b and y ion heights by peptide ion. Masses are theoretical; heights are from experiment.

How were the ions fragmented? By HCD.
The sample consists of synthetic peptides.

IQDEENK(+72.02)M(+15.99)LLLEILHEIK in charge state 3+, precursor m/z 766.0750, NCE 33
147.113/592 y1+;
242.150/879 b2+;
260.197/293 y2+;
357.177/296 b3+;
389.239/180 y3+;
465.214/222 b7++;
526.298/547 y4+;
639.382/388 y5+;
752.466/533 y6+;
881.509/675 y7+;
994.593/1000 y8+;
1028.038/203 y16++;
1107.677/655 y9+;
1220.761/370 y10+

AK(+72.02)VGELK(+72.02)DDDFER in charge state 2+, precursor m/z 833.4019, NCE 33
175.119/234 y1+;
272.160/1000 b2+;
304.162/54 y2+;
371.229/210 b3+;
428.250/64 b4+;
451.230/227 y3+;
566.257/97 y4+;
681.284/186 y5+;
796.311/263 y6+;
996.427/288 y7+;
1109.511/324 y8+;
1238.554/121 y9+;
1295.575/838 y10+;
1394.643/627 y11+

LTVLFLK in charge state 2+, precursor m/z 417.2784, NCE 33
147.113/677 y1+;
215.139/166 b2+;
260.197/717 y2+;
314.207/1000 b3+;
407.265/436 y3+;
427.292/400 b4+;
520.349/458 y4+;
574.360/62 b5+;
720.465/567 y6+

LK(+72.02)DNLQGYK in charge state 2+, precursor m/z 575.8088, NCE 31
147.113/333 y1+;
310.176/89 y2+;
314.207/227 b2+;
367.198/286 y3+;
392.714/8 b6++;
429.234/131 b3+;
495.256/141 y4+;
519.267/219 y8++;
543.277/117 b4+;
608.340/67 y5+;
656.361/27 b5+;
722.383/214 y6+;
784.420/16 b6+;
837.410/1000 y7+;
841.441/18 b7+;
1004.505/20 b8+;
1037.526/399 y8+